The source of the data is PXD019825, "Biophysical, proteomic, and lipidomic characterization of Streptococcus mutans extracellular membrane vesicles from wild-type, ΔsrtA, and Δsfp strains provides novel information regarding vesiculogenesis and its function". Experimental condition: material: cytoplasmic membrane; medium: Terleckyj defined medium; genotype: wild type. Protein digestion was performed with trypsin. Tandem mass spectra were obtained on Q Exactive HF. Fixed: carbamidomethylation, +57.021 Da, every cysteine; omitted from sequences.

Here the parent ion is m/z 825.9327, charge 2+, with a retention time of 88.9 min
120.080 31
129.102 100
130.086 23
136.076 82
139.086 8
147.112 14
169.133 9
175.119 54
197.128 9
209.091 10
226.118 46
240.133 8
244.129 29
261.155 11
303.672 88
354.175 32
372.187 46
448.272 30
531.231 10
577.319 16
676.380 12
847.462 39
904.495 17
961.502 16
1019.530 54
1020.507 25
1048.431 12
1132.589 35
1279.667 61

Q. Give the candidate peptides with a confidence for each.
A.
* DKQFLDDIVETSLK	almost certain

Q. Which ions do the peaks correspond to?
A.
mz,ion
129.10,y1-H2O
1279.67,y11
1019.53,y9
226.12,b2-H2O
372.19,b3
1132.59,y10
354.18,b3-H2O
120.08,imm(F)
448.27,y4
244.13,b2
130.09,y1-NH3
904.50,y8
577.32,y5
147.11,y1
676.38,y6

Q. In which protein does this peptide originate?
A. Phosphate import ATP-binding protein PstB 2 (pstB2, Q8DU23), residues 132 to 145.

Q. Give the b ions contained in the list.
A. b2 and b3.

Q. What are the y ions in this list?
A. y1, y4, y5, y6, y8, y9, y10 and y11.

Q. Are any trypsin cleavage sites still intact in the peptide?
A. 1, C-terminal to K2.